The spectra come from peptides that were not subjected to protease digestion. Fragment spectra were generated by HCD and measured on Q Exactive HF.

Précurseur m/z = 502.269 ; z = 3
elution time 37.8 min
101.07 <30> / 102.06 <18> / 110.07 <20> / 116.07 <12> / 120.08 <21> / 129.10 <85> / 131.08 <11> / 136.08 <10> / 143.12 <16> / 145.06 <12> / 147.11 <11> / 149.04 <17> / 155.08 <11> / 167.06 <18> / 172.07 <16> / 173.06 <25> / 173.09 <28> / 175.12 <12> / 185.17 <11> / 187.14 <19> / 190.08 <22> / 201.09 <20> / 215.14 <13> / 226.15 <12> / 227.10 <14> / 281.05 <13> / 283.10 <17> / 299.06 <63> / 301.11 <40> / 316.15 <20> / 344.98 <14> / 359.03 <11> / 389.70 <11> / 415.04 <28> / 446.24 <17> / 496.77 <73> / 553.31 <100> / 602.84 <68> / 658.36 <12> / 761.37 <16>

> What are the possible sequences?
DGQVITIGNERFR
P(correct): 99%
Alternatives: none close

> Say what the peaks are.
553.31 (y(9)^2+), 496.77 (y(8)^2+), 602.84 (y(10)^2+), 301.11 (b(3)), 101.07 (immonium Q), 173.06 (b(2)), 120.08 (immonium F), 187.14 (internal IT-CO), 102.06 (immonium E), 446.24 (y(7)^2+), 283.10 (b(3)-H2O), 172.07 (internal GN), 761.37 (y(6)-NH3), 215.14 (internal IT), 658.36 (y(11)-NH3^2+), 175.12 (y(1)), 145.06 (a(2)), 389.70 (y(6)^2+)

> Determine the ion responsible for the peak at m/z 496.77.
It is y(8)^2+ at m/z 496.77: the last 8 residues (TIGNERFR), charge 2+.

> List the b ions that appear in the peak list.
b2 and b3.

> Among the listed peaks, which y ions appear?
y1, y6, y7, y8, y9 and y10.

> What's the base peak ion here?
That's y(9)^2+ at m/z 553.31, in other words the last 9 residues (ITIGNERFR), charge 2+.